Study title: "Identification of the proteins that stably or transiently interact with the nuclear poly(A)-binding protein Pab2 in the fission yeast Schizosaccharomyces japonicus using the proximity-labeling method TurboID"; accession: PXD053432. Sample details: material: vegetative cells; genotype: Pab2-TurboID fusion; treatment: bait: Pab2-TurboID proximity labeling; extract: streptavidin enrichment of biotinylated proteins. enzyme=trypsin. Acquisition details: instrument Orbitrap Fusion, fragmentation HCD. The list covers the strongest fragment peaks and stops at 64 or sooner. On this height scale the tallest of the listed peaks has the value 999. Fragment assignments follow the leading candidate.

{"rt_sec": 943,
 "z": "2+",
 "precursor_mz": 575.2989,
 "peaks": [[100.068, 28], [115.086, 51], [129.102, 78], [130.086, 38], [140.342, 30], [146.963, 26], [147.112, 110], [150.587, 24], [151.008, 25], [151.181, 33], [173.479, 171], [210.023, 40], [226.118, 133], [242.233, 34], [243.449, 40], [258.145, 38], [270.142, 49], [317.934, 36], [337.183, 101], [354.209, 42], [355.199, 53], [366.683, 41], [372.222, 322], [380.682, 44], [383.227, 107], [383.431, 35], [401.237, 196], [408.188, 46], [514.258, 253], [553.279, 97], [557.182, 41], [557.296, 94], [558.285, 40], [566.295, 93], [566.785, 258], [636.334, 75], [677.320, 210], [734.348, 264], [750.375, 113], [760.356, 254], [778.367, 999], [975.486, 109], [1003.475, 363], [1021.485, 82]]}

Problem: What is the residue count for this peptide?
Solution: Residue count: 9.

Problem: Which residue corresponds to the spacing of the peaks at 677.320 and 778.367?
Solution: The separation is 101.047, consistent with threonine (T) at residue mass 101.048.

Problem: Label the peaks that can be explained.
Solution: 129.102 -> y1-H2O; 130.086 -> y1-NH3; 147.112 -> y1; 226.118 -> int. PQ; 258.145 -> y2-NH3; 354.209 -> y3-H2O; 355.199 -> y3-NH3; 372.222 -> y3; 380.682 -> b6-H2O++; 514.258 -> b4; 566.785 -> parent-NH3++; 636.334 -> y5; 677.320 -> b5; 750.375 -> a6; 760.356 -> b6-H2O; 778.367 -> b6; 975.486 -> a8; 1003.475 -> b8

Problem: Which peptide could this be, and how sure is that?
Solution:
1. IREDYTPQK (95%)